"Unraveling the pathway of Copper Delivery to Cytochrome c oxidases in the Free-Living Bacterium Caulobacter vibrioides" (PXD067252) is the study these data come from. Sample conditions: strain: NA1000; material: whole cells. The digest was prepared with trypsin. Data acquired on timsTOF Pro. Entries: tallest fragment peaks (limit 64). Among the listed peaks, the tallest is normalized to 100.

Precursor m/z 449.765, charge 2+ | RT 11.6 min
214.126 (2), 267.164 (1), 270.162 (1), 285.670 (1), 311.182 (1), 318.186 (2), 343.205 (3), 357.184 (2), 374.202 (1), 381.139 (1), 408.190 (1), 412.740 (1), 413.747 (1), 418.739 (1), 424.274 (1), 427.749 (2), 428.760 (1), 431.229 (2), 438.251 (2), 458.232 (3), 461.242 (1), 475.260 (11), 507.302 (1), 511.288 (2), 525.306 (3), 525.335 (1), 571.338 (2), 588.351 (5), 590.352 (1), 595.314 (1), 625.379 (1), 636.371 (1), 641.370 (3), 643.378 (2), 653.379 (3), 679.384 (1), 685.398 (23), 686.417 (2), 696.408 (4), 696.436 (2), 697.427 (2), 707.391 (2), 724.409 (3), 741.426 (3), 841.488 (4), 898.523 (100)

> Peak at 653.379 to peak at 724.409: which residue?
With a residue mass of 71.037, alanine (A) matches the gap of 71.030.

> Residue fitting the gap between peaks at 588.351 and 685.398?
For a gap of 97.047, the match is proline (P), with residue mass 97.053.

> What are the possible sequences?
GRPLTQAR - very high, 99%

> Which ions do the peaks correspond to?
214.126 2 b2
267.164 1 n/a
270.162 1 n/a
285.670 1 y5-H2O++
311.182 1 b3
318.186 2 b6-H2O++
343.205 3 y6++
357.184 2 y3-NH3
374.202 1 n/a
381.139 1 n/a
408.190 1 n/a
412.740 1 y7-NH3++
413.747 1 n/a
418.739 1 n/a
424.274 1 b4
427.749 2 n/a
428.760 1 n/a
431.229 2 n/a
438.251 2 n/a
458.232 3 y4-NH3
461.242 1 n/a
475.260 11 y4
507.302 1 b5-H2O
511.288 2 internal PLTQA
525.306 3 b5
525.335 1 n/a
571.338 2 n/a
588.351 5 y5
590.352 1 n/a
595.314 1 n/a
625.379 1 a6
636.371 1 n/a
641.370 3 n/a
643.378 2 n/a
653.379 3 b6
679.384 1 n/a
685.398 23 y6
686.417 2 n/a
696.408 4 n/a
696.436 2 n/a
697.427 2 n/a
707.391 2 b7-NH3
724.409 3 b7
741.426 3 n/a
841.488 4 y7
898.523 100 parent

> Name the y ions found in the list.
y4, y5, y6 and y7.